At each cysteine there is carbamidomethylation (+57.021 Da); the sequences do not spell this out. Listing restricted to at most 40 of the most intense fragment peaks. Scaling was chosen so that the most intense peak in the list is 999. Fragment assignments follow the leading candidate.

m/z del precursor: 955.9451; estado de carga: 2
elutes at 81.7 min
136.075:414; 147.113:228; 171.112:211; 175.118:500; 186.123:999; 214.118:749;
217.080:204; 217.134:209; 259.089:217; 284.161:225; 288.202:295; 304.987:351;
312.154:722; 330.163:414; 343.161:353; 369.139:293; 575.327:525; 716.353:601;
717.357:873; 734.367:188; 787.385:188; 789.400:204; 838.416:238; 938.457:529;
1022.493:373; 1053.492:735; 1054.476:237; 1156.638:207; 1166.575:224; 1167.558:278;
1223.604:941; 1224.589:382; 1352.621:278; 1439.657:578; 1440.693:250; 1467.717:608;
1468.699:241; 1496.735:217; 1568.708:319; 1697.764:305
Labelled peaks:
  171.112 int(GL)
  175.118 y(1)
  186.123 a(2)
  214.118 b(2)
  217.080 int(ES)
  259.089 int(EE)
  288.202 y(2)
  312.154 int(LDT-H2O)
  330.163 int(LDT)
  343.161 b(3)
  575.327 y(4)
  938.457 y(7)
  1053.492 y(8)
  1166.575 y(9)
  1223.604 y(10)
  1439.657 y(12)
  1568.708 y(13)
  1697.764 y(14)
Suggested sequence: NVEESEGLDTFDWTLR, 0.99
Modifications: none; Error: +3.3 ppm; Share of listed intensity explained: 55%; Backbone bonds with an ion: 10 of 15; Residues the ladder does not order: N1-V2, S5-E6, T10-D12, W13-T14

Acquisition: Digestion of the proteins employed trypsin. Which instrument and fragmentation? Q Exactive HF-X and HCD.